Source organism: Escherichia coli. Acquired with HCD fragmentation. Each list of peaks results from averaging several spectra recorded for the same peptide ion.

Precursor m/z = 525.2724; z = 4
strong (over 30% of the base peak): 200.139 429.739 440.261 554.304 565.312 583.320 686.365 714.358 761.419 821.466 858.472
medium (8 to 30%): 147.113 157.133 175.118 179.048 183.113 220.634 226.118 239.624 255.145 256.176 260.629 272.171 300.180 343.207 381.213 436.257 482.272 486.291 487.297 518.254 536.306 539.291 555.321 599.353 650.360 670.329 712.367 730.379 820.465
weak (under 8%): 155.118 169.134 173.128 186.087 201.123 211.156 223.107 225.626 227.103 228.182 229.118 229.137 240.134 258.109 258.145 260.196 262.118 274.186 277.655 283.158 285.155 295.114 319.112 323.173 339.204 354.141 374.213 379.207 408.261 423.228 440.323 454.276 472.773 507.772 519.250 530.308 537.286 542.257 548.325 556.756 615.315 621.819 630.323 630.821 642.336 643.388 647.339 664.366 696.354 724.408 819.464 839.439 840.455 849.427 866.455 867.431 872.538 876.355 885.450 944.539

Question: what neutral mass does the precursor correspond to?
2097.060 Da, i.e. (m/z − 1.00728) × 4.

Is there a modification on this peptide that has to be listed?
No, none to report.

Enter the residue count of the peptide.
The peptide has 20 residues.

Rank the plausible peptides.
{"AADNKSLGQFNLDGINPAPR": "99%"}

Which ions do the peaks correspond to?
440.261 (y4), 554.304 (y5), 220.634 (y4 2+), 272.171 (y2), 175.118 (y1), 255.145 (y2-NH3), 650.360 (y6-NH3), 343.207 (y3), 630.821 (b12 2+ M+1), 839.439 (y8), 724.408 (y7), 840.455 (y8 M+1), 630.323 (b12 2+), 258.109 (b3), 277.655 (y5 2+), 354.141 (b4-H2O), 885.450 (b9), 867.431 (b9-H2O)

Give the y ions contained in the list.
y1, y2, y3, y4, y5, y7 and y8.

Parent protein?
Chaperone protein DnaK (dnaK, P0A6Y8), residues 448 to 467.

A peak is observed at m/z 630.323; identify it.
m/z 630.323, ion b12 2+, the first 12 residues (AADNKSLGQFNL), charge 2+.

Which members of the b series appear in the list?
b3, b9 and b12.